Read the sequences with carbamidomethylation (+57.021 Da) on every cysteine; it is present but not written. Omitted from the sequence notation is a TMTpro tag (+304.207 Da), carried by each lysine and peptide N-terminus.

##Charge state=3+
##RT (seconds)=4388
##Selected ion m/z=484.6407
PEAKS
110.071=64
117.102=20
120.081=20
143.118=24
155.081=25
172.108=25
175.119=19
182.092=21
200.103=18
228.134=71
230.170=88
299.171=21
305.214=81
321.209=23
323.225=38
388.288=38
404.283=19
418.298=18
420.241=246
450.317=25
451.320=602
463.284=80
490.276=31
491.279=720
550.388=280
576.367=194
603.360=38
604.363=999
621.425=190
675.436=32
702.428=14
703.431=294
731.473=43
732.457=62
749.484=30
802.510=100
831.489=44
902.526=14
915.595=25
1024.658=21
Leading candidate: DAIVQAVK (confidence 99%)
Monoisotopic mass: 1450.9005 Da
Error: -0.1 ppm
Intensity explained: 86%
Bonds covered: 7 of 7
Protein match: Transketolase (Tkt, P40142)
Peak assignments: internal QA-CO at 172.11; internal QA at 200.10; internal VQ at 228.13; internal VQA at 299.17; tag ion at 305.21; b1 at 420.24; y1 at 451.32; a2 at 463.28; b2 at 491.28; y2 at 550.39; a3 at 576.37; b3 at 604.36; y3 at 621.43; a4 at 675.44; b4 at 703.43; y4-H2O at 731.47; y4-NH3 at 732.46; y4 at 749.48; b5 at 831.49; b6 at 902.53

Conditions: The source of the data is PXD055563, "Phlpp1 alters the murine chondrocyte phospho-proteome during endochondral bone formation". The sample derives from Mus musculus. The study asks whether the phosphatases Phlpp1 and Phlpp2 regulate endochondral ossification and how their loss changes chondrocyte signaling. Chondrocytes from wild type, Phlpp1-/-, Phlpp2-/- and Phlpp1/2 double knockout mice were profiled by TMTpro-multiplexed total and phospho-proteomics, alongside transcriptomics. Sample details: material: chondrocytes; extract: total protein (unenriched); fraction: 07. Digestion of the proteins employed trypsin. Analysis was carried out on Orbitrap Fusion Lumos.